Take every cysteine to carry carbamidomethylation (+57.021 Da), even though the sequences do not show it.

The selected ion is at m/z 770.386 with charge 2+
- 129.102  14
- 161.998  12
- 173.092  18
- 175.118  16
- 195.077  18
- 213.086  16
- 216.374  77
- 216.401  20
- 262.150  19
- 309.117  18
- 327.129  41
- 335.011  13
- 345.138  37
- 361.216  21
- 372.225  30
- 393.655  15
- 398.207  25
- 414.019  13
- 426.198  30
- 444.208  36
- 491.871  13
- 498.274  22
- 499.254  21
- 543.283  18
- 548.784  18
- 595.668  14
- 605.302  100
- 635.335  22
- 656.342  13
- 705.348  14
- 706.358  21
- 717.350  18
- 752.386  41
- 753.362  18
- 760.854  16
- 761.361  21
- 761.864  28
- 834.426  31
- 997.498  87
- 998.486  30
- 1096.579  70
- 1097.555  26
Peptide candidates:
* [Acetyl]-STNVVYQAHHVSR | probable, 90%
Modifications: acetylation on the N-terminus; Formula: C66H102N22O21; Explained intensity: 46%; Observed mass: 1538.757 Da; Stretches of unproven order: S1-N3, Q7-A8
Identified fragments: y1 (175.12), y2 (262.15), y3 (361.22), y4 (498.27), y5 (635.34), y7 (834.43), y8 (997.50), y8^2 (499.25), y9 (1096.58), y9^2 (548.78), b3 (345.14), b4 (444.21), b5 (543.28), b2-18 (213.09), b3-18 (327.13), b4-18 (426.20), parent-17^2 (761.86)

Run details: Material from Mus musculus was analysed. Sample details: strain: C57BL/6; material: jejunum enterocytes. The peptides result from digestion with trypsin. MS2 fragmentation method: HCD.